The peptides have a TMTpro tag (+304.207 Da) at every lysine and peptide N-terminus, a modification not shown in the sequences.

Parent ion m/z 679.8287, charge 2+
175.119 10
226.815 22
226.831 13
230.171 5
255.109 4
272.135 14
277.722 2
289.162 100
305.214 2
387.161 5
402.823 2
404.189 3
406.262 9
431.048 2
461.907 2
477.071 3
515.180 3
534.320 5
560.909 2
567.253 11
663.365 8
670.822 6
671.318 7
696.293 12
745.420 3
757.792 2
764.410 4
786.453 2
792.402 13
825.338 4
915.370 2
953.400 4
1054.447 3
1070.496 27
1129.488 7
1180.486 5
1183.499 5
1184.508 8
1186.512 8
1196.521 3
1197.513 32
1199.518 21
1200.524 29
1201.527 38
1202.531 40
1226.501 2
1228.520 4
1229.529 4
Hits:
1. TQEEYDNR: 99%
Monoisotopic mass: 1357.6435 Da
Precursor error: -0.5 ppm
Explained intensity: 47%
Bonds covered: 7 of 7
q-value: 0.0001
Source protein: Component of the Tol biopolymer transport system (Bd2053, Q6MLF8)
Position in protein: 138-145
Taxon: Bdellovibrio bacteriovorus
Residues whose order the peaks leave open: none
Identified fragments: 175.119 (y1) | 272.135 (y2-NH3) | 289.162 (y2) | 305.214 (intact tag) | 387.161 (y3-NH3) | 404.189 (y3) | 406.262 (b1) | 534.320 (b2) | 567.253 (y4) | 663.365 (b3) | 670.822 (prec-H2O^2) | 671.318 (prec-NH3^2) | 696.293 (y5) | 764.410 (a4) | 792.402 (b4) | 825.338 (y6) | 953.400 (y7) | 1070.496 (b6)

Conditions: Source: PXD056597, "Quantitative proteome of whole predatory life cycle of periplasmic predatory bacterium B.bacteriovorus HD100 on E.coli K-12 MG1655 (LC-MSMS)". Origin (species): Bdellovibrio bacteriovorus HD100. Recorded for this sample: strain: HD100 and K-12 MG1655; material: cell pellet; genotype: wild type; medium: Ca/HEPES buffer. Proteolysis: trypsin. MS instrument: Orbitrap Fusion Lumos.